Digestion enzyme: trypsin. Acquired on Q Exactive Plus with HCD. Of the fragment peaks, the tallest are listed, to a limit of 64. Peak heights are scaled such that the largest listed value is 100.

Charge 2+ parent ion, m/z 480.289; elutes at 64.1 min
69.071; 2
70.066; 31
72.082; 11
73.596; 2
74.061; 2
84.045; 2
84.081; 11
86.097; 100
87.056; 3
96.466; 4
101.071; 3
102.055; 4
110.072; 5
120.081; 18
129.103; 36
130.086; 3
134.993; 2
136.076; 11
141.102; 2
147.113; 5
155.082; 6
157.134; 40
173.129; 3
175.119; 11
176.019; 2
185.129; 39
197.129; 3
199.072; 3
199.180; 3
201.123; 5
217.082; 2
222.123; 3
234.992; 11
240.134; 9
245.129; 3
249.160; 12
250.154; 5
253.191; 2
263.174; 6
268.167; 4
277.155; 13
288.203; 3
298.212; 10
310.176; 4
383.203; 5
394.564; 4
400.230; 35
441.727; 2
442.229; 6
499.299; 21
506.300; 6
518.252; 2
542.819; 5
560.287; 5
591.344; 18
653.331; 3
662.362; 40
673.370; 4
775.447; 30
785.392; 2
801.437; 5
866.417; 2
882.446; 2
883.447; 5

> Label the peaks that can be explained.
175.119 = y1 +R, 400.230 = y3 +PQ, 499.299 = y4 +V, 250.154 = y4²⁺, 662.362 = y5 +Y, 775.447 = y6 +L, 185.129 = b2 +AL, 298.212 = b3 +L, 383.203 = y3-NH3, 157.134 = a2, 197.129 = internal-VP, 249.160 = internal-LY-CO, 277.155 = internal-LY, 70.066 = immonium P, 72.082 = immonium V, 84.045 = immonium Q-NH3, 86.097 = immonium L/I, 101.071 = immonium Q, 136.076 = immonium Y

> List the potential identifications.
ALLYVPQR (prob. 0.95)

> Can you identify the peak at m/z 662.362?
m/z 662.362 is identified as y5, representing the last 5 residues (YVPQR), charge 1+.

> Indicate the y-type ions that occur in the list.
y1, y3, y4, y5 and y6.